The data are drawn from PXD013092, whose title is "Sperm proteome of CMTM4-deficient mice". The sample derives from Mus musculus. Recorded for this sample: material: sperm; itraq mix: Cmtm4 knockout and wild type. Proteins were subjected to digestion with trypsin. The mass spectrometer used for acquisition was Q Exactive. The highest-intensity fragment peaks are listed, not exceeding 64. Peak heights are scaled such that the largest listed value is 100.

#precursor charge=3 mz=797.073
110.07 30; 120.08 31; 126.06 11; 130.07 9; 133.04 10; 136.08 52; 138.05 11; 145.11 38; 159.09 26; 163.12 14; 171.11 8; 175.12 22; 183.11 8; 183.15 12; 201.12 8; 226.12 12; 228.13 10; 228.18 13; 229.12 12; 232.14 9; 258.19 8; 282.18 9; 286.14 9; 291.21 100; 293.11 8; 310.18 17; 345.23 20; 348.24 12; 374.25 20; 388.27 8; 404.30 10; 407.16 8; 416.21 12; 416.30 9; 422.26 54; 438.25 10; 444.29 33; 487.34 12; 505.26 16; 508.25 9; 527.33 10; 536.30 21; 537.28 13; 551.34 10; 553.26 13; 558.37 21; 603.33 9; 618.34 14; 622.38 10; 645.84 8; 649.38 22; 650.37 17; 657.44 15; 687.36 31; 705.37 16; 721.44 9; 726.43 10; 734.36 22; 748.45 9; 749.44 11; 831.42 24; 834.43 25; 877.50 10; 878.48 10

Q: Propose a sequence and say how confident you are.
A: [iTRAQ4plex]-VTC[Carbamidomethyl]ISFPTTEDC[Carbamidomethyl]IVAIM[Oxidation]K[iTRAQ4plex] (very high, 99%)

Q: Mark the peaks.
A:
  120.08 imm F
  133.04 imm C(cam)
  145.11 tag ion
  291.21 y1+
  345.23 b2+
  374.25 y2-CH4SO+
  438.25 y2+
  487.34 y3-CH4SO+
  505.26 b3+
  551.34 y3+
  558.37 y4-CH4SO+
  618.34 b4+
  657.44 y5-CH4SO+
  687.36 b5-H2O+
  705.37 b5+
  721.44 y5+
  834.43 b6-H2O+

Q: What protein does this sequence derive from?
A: Lactotransferrin (Ltf, P08071), residues 387 to 404.

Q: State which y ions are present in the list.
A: y1, y2, y3 and y5.